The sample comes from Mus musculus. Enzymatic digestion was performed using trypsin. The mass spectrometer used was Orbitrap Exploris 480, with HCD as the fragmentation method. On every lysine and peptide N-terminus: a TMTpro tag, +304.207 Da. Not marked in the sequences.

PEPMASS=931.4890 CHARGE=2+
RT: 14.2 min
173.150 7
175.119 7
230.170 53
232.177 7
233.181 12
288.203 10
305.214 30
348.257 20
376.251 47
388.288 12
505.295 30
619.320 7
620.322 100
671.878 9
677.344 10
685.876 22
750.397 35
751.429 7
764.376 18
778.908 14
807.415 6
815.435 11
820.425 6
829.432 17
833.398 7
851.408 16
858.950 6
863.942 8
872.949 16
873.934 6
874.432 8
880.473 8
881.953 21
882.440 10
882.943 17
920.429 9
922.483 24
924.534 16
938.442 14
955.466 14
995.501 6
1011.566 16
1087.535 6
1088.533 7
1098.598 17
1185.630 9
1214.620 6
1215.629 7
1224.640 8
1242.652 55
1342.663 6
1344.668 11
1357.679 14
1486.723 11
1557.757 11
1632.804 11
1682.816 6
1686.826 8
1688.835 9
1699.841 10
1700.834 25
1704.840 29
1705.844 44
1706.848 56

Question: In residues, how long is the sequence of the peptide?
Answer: Residue count: 13.

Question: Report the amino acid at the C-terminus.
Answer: The residue is valine (V).

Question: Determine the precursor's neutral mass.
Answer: The value is 1860.963 Da, the product of (m/z − 1.00728) and 2.

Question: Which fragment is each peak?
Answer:
924.534	y6
1011.566	y7 +S
1098.598	y8 +S
1185.630	y9 +S
1242.652	y10 +G
1357.679	y11 +D
1486.723	y12 +E
376.251	b1 +A
505.295	b2 +E
620.322	b3 +D
677.344	b4 +G
764.376	b5 +S
851.408	b6 +S
938.442	b7 +S
685.876	b8²⁺ +K
750.397	b9²⁺ +E
778.908	b10²⁺ +G
829.432	b11²⁺ +T
872.949	b12²⁺ +S
1224.640	y10-H2O
833.398	b6-H2O
920.429	b7-H2O
820.425	b11-H2O²⁺
863.942	b12-H2O²⁺
348.257	a1
922.483	precursor-H2O²⁺
305.214	cleaved tag

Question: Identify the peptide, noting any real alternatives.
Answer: AEDGSSSKEGTSV
Certainty: almost certain